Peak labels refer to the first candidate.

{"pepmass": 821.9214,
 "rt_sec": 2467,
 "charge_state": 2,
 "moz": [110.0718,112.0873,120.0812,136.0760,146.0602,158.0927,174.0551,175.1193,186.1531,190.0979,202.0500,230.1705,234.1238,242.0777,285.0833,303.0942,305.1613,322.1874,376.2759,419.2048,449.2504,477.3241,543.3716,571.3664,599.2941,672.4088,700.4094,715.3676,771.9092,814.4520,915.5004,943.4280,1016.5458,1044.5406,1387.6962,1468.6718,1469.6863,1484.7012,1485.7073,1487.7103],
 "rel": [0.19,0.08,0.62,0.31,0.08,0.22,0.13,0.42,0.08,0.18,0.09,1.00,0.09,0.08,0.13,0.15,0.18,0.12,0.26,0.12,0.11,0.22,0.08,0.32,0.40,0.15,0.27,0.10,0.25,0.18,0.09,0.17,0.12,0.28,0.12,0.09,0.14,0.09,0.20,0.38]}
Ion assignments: 175.12 y1, 322.19 y2, 599.29 y4, 943.43 y7, 571.37 b2, 700.41 b3, 814.45 b4, 915.50 b5, 1044.54 b6, 158.09 y1-NH3, 305.16 y2-NH3, 419.20 y3-NH3, 449.25 b5-H2O 2+, 543.37 a2, 672.41 a3, 1016.55 a6, 112.09 imm(R-NH3), 120.08 imm(F), 136.08 imm(Y), 230.17 intact tag
Suggested sequence: [TMT6plex]-LK[Succinyl]ENTEYNFR [fairly high, 90%]
Modifications: a TMT 6/10/11-plex tag on the N-terminus and succinylation on K2; Theoretical neutral mass: 1641.8201 Da; Matched intensity: 63%; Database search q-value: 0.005; From protein: Titin (Ttn, A2ASS6); Species: Mus musculus; Neutral mass: 1641.828 Da; Order not fixed by the main ion series: L1-K2, Y7-N8

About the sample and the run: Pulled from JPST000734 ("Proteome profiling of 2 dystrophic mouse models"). Species sampled: Mus musculus. Recorded for this sample: strain: C57BL/6 background; material: tibialis anterior muscle; health: mixed: healthy and Duchenne muscular dystrophy models; time: 16 weeks of age; multiplexed genotypes: wild type, mdx, mdx52 (3 mice each); fraction: IEF fraction 33. Enzyme used for proteolysis: trypsin. Recorded with HCD fragmentation (instrument: Q Exactive).